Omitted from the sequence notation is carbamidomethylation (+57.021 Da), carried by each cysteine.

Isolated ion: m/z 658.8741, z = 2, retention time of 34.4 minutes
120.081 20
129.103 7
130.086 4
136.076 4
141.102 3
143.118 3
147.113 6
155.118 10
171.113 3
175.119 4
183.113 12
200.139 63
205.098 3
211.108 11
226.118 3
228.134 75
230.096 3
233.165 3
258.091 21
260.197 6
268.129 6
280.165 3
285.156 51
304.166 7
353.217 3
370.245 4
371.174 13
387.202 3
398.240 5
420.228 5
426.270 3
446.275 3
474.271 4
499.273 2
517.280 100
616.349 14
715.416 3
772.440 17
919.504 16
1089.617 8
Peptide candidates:
1. NLGLFGVVPCLK: near certain, 99%
Elemental formula: C61H101N15O15S
Theoretical neutral mass: 1315.7322 Da
Error: +1.1 ppm
Backbone bonds with an ion: 10 of 11
Observed mass: 1315.734 Da
Ions assigned: 517.280 y4, 228.134 b2, 200.139 a2, 285.156 b3, 258.091 int(PC), 120.081 Imm-F, 772.440 y7, 919.504 y8, 616.349 y5, 371.174 int(PCL), 211.108 b2-NH3, 1089.617 y10, 304.166 int(FGV), 129.103 y1-H2O, 147.113 y1, 260.197 y2, 268.129 b3-NH3, 420.228 y3, 398.240 b4, 370.245 a4, 130.086 y1-NH3, 143.118 int(LG-CO), 715.416 y6, 230.096 int(PC-CO), 205.098 int(FG), 353.217 int(GVVP), 171.113 int(LG), 499.273 y4-H2O

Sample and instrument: The protease used was trypsin. Spectra were acquired on Q Exactive.